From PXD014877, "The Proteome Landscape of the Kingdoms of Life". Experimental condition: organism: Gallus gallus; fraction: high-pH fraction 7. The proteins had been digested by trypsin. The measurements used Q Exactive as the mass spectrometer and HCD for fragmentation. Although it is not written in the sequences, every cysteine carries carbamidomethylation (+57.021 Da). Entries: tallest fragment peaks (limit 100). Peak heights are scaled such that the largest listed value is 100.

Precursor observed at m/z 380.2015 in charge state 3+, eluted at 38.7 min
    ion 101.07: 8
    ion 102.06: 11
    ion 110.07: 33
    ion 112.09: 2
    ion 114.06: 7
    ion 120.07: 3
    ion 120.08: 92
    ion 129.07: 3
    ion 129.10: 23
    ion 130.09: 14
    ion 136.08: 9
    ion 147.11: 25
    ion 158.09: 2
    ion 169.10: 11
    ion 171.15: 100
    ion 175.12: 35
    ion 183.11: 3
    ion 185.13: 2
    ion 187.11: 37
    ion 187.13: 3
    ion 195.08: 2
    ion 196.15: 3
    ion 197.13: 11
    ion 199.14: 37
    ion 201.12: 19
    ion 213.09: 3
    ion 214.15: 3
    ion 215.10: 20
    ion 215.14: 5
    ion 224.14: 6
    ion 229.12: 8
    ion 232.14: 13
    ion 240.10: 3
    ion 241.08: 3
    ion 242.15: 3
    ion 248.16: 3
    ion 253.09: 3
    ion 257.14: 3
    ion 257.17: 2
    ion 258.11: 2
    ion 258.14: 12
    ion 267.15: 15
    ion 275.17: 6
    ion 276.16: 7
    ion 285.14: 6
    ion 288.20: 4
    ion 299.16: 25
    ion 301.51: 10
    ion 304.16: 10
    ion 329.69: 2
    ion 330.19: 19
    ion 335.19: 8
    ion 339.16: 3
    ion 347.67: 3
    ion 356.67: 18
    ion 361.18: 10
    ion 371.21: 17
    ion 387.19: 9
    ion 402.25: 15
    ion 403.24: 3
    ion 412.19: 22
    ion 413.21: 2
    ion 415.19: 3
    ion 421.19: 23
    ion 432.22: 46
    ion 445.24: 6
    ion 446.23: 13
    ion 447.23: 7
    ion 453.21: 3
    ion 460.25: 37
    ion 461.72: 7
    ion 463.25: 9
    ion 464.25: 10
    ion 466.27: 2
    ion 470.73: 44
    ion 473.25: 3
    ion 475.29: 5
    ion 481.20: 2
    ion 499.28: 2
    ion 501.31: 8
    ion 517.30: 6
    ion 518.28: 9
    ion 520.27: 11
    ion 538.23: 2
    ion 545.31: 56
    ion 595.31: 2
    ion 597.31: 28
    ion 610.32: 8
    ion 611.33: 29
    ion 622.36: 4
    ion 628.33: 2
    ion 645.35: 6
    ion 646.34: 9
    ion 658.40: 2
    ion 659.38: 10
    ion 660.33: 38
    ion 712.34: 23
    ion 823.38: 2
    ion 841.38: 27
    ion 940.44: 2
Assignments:
y1	175.12
y2	304.16
y4	460.25
y5	597.31
y5²⁺	299.16
y6	712.34
y6²⁺	356.67
y7	841.38
y7²⁺	421.19
y8	940.44
y8²⁺	470.73
y9²⁺	520.27
b2	199.14
y1-NH3	158.09
y6-H2O²⁺	347.67
y7-H2O	823.38
y7-H2O²⁺	412.19
y8-H2O²⁺	461.72
a2	171.15
VEDH internal	481.20
imm E	102.06
imm H	110.07
imm R-NH3	112.09
First choice: VVVEDHGVER
How sure: very strong
Calculated mass: 1137.5778 Da; Precursor mass error: +4.2 ppm; Explained intensity: 39%; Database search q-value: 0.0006; Protein match: Poly [ADP-ribose] polymerase (PARP4, A0A8V0XGA9); Species: Gallus gallus; Order not fixed by the main ion series: G7-V8